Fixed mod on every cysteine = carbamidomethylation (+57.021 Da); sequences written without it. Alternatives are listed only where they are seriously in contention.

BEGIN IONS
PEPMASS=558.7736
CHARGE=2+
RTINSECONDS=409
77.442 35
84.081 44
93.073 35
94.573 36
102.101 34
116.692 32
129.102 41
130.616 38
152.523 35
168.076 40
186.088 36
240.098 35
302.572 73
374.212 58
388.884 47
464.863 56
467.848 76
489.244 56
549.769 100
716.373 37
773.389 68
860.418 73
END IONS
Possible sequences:
1. QGASGNIDQAR	very strong
Mods: none; Calculated monoisotopic mass: 1115.5319 Da; Error: +0.6 ppm; Share of listed intensity explained: 46%; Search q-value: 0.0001; Species: Aspergillus brasiliensis; Order not shown by the fragments: Q1-G2, N6-I7, Q9-R11
Peak labels: 168.076 = b2-18, 186.088 = b2, 240.098 = b3-17, 374.212 = y3, 489.244 = y4, 549.769 = precursor-18^2+, 716.373 = y6, 773.389 = y7, 860.418 = y8

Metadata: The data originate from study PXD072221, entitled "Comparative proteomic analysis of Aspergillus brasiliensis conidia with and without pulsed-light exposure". The sample was sourced from Aspergillus brasiliensis CBS 101740. The digest was prepared with trypsin. Spectra from Q Exactive HF.